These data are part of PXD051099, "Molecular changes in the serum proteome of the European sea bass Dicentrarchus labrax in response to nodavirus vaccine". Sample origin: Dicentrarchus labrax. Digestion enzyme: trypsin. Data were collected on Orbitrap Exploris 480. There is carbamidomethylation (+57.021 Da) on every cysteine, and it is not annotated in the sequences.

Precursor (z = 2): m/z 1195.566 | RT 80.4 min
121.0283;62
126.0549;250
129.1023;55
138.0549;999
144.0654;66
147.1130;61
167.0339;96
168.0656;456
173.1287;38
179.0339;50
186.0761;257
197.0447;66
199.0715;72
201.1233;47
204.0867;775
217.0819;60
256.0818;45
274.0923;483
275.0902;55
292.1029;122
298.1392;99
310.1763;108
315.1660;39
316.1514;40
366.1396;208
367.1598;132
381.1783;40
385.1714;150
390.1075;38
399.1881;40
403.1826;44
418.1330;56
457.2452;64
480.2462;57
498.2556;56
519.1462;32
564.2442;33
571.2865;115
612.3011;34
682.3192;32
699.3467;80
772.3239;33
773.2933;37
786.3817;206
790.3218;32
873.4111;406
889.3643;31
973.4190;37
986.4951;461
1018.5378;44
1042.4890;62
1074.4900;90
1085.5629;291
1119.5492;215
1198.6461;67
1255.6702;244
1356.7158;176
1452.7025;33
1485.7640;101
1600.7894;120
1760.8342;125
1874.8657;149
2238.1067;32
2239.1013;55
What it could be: {"ESVSLNCDETGLVLSSQNFYK": "very strong, 99%"}
Elemental formula: C102H160N26O38S
Monoisotopic mass: 2389.1108 Da
Explained intensity: 39%
Bond coverage: 18 of 20
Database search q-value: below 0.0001
Taxon: Dicentrarchus labrax
Observed mass: 2389.117 Da
Marked peaks:
y1-H2O 129.1023
y1 147.1130
b2-H2O 199.0715
b2 217.0819
b3-H2O 298.1392
y2 310.1763
SLN internal 315.1660
b3 316.1514
b4-H2O 385.1714
NCD internal 390.1075
b4 403.1826
y3 457.2452
b5-H2O 498.2556
y4 571.2865
b6-H2O 612.3011
y5-NH3 682.3192
y5 699.3467
b7-H2O 772.3239
y6 786.3817
y7 873.4111
y8 986.4951
y9 1085.5629
y10 1198.6461
y11 1255.6702
y12 1356.7158
y13 1485.7640
y14 1600.7894
y16 1874.8657